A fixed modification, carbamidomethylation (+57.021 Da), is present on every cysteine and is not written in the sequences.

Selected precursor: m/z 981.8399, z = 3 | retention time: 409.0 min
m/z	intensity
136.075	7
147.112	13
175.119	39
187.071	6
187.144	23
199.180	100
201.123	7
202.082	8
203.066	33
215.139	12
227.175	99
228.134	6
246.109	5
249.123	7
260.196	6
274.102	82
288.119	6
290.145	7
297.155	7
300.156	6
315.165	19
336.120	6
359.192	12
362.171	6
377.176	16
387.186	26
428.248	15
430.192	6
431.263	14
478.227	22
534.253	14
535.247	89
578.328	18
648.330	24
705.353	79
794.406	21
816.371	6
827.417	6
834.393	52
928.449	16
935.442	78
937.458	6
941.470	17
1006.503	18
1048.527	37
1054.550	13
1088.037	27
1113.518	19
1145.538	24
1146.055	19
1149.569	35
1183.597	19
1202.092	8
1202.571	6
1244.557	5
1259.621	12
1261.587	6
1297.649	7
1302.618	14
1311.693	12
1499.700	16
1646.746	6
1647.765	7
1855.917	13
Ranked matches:
#1 LLISNLDYGVSDNDIKELFSEFGNLK | 99%
Modifications: none; Chemical formula: C133H207N31O44; Calculated monoisotopic mass: 2942.4913 Da; Share of listed intensity explained: 38%; Backbone bonds with an ion: 17 of 25; From protein: RRM domain-containing protein (TRIADDRAFT_53742, B3RQ16); Position in protein: 92-117; Residues the ladder does not order: S4-N5, G9-V10, S11-D12, N13-I15, S20-E21, G23-N24
Fragment annotation: imm(Y) at 136.075, y1 at 147.112, a2 at 199.180, b2 at 227.175, y2 at 260.196, internal ISN-H2O at 297.155, internal ISN at 315.165, internal DYG at 336.120, internal LISN at 428.248, internal SNLD at 430.192, y4 at 431.263, y5 at 578.328, y7 at 794.406, y14 2+ at 827.417, y16 2+ at 928.449, y8 at 941.470, y18 2+ at 1006.503, y9 at 1054.550, y19 2+ at 1088.037, y20 2+ at 1145.538, y10 at 1183.597, y21 2+ at 1202.092, y23 2+ at 1302.618, y11 at 1311.693, y16 at 1855.917

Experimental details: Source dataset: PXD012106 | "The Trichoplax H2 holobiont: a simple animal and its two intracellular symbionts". The sample was prepared from Trichoplax sp. H2. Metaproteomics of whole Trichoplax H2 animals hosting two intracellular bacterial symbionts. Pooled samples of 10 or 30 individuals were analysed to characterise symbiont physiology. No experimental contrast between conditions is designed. The digest was prepared with trypsin. The fragmentation method was HCD, and the measurements were made on Q Exactive.